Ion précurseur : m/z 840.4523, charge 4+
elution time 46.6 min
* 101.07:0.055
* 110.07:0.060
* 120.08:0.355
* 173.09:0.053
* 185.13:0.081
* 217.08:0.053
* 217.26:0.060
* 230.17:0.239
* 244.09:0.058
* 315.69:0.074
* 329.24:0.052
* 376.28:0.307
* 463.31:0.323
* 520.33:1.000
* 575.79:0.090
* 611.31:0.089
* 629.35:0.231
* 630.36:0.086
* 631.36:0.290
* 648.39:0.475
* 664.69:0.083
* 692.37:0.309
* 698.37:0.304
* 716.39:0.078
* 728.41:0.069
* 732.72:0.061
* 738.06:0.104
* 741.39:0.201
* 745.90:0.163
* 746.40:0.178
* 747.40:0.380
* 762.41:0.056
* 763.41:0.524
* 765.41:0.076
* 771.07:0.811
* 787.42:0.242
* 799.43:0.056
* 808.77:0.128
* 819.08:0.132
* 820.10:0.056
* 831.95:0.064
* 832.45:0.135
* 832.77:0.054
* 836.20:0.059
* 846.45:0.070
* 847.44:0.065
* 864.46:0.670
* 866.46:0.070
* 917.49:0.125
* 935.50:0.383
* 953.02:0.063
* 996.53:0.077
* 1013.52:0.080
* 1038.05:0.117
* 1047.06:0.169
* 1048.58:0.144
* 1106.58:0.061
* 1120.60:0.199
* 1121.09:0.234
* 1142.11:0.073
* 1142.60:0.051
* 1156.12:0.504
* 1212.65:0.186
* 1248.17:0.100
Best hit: [+229.1629]-VANDSAPEHALRPGFLSTFALATDQGSK[+229.1629] (confidence 99%)
Modified residues: a TMT 6/10/11-plex tag on the N-terminus and a TMT 6/10/11-plex tag on K28 | Molecular formula: C143[13C]8H238N38[15N]2O46 | Monoisotopic mass: 3357.7723 Da | Matched intensity: 85% | Bond coverage: 20 of 27 | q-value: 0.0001 | Protein match: Ragulator complex protein LAMTOR3 (Lamtor3, Q5U204) | Residues: 35-62
Peaks accounted for: immonium Q at 101.07 | immonium H at 110.07 | immonium F at 120.08 | int(AT) at 173.09 | int(AL) at 185.13 | int(TD) at 217.08 | intact tag at 230.17 | int(DQ) at 244.09 | y4-H2O++ at 315.69 | b1 at 329.24 | y1 at 376.28 | y2 at 463.31 | y3 at 520.33 | b9++ at 575.79 | b10++ at 611.31 | b4 at 629.35 | y4-NH3 at 631.36 | y4 at 648.39 | b17+++ at 664.69 | b18+++ at 698.37 | b5 at 716.39 | b12++ at 745.90 | b12++ isotope at 746.40 | b19+++ at 747.40 | y5 at 763.41 | b20+++ at 771.07 | b6 at 787.42 | b21+++ at 808.77 | b22+++ at 832.45 | prec-NH3++++ at 836.20 | y6-H2O at 846.45 | y6-NH3 at 847.44 | y6 at 864.46 | b7-H2O at 866.46 | y7-H2O at 917.49 | y7 at 935.50 | b16++ at 953.02 | b17++ at 996.53 | b8 at 1013.52 | b18-H2O++ at 1038.05 | b18++ at 1047.06 | y8 at 1048.58 | b19++ at 1120.60 | b20++ at 1156.12 | b21++ at 1212.65 | b22++ at 1248.17

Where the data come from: The sample analysed here came from Rattus norvegicus. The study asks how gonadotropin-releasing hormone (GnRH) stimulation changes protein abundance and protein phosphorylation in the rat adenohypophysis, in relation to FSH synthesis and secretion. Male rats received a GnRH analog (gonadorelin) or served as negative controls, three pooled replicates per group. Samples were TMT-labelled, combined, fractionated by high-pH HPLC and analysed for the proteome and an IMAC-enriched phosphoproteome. Recorded for this sample: material: adenohypophysis; multiplexed conditions: negative control and GnRH (gonadorelin) treated. Proteins were cut into peptides with trypsin. Spectra were acquired by HCD fragmentation; the instrument was Q Exactive HF.